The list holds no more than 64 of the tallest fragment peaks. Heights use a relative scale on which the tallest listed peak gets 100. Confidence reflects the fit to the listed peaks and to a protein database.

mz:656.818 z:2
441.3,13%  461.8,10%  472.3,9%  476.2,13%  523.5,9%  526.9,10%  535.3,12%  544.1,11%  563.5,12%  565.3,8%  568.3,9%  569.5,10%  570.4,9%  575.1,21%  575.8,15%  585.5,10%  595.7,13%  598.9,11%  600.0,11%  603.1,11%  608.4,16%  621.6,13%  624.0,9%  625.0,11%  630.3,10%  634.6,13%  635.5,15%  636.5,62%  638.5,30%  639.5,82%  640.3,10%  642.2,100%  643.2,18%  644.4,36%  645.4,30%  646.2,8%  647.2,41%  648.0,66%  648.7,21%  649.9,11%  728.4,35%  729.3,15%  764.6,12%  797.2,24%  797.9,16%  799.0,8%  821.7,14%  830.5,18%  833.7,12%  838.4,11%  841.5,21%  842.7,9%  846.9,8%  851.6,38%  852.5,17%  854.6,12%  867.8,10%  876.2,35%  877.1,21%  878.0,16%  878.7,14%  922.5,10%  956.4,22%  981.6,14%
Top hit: WGIDLASEHER - 0.99
Mods: none; Elemental formula: C57H85N17O19; Theoretical neutral mass: 1311.6208 Da; Share of listed intensity explained: 15%; Backbone bonds with an ion: 4 of 10; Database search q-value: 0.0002; Protein: asparagine--tRNA ligase (KP509_03G038800, A0A8T2V370); Protein positions: 462-472; Protein's organism: Ceratopteris richardii; Measured neutral mass: 1311.621 Da
Fragment annotation: y3 at 441.3, b4 at 472.3, prec-H2O++ at 648.0, y6 at 728.4, y6 isotope at 729.3, y7 at 841.5, y8 at 956.4

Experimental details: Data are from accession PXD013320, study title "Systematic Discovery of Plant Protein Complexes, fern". The sample was taken from Ceratopteris richardii. Conditions of this sample: run type: fraction series; material: frond extract; extract: native extract, size exclusion chromatography. Protease for the digest: trypsin. MS/MS acquired on Orbitrap Fusion. MS2 resolution: low (0.5 m/z tolerance).